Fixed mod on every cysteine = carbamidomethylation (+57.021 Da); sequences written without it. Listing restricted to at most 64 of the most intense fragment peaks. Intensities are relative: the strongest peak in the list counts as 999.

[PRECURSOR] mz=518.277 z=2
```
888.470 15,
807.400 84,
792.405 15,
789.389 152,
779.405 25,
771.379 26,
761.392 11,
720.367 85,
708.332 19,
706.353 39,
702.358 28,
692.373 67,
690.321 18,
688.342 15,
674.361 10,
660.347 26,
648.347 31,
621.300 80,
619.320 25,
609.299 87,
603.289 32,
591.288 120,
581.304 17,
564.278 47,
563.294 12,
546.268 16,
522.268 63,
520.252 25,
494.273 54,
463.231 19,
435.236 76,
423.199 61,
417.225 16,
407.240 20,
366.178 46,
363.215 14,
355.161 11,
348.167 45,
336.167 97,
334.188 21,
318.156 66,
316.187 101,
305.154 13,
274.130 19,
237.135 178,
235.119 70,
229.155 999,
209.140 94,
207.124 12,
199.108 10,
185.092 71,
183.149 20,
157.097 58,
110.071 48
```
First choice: TPHVEGVSPL (confident, 99%)
Molecular formula: C46H74N12O15; Theoretical neutral mass: 1034.5397 Da; Matched intensity: 81%; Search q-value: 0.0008; Taxon: Caenorhabditis elegans; Neutral mass: 1034.539 Da; Stretches of unproven order: T1-P2, P9-L10
Annotated peaks:
```
888.470 15 (unknown),
807.400 84 (b8),
792.405 15 (unknown),
789.389 152 (b8-18),
779.405 25 (a8),
771.379 26 (unknown),
761.392 11 (unknown),
720.367 85 (b7),
708.332 19 (unknown),
706.353 39 (unknown),
702.358 28 (b7-18),
692.373 67 (a7),
690.321 18 (unknown),
688.342 15 (unknown),
674.361 10 (unknown),
660.347 26 (unknown),
648.347 31 (unknown),
621.300 80 (b6),
619.320 25 (int(PHVEGV)),
609.299 87 (unknown),
603.289 32 (b6-18),
591.288 120 (unknown),
581.304 17 (unknown),
564.278 47 (b5),
563.294 12 (unknown),
546.268 16 (b5-18),
522.268 63 (unknown),
520.252 25 (int(PHVEG)),
494.273 54 (unknown),
463.231 19 (int(PHVE)),
435.236 76 (b4),
423.199 61 (int(HVEG)),
417.225 16 (b4-18),
407.240 20 (a4),
366.178 46 (int(HVE)),
363.215 14 (unknown),
355.161 11 (unknown),
348.167 45 (int(HVE-18)),
336.167 97 (b3),
334.188 21 (int(PHV)),
318.156 66 (b3-18),
316.187 101 (y3),
305.154 13 (unknown),
274.130 19 (unknown),
237.135 178 (int(HV)),
235.119 70 (int(PH)),
229.155 999 (y2),
209.140 94 (int(HV-28)),
207.124 12 (int(PH-28)),
199.108 10 (b2),
185.092 71 (int(SP)),
183.149 20 (unknown),
157.097 58 (int(GV)),
110.071 48 (immonium H)
```

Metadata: organism=Caenorhabditis elegans. Recorded for this sample: strain: syp-4::ha(ie29); gfp::cosa-1(meIs8); genotype: HA-tagged SYP-4, GFP-tagged COSA-1; material: meiotic nuclei from germline; time: young adult (48 hours after L1); medium: peptone-enriched nematode growth medium with E. coli OP50; treatment: bait: anti-HA antibody (SYP-4::HA); extract: anti-HA immunoprecipitation, in-gel digestion. Proteolytic enzyme: chymotrypsin.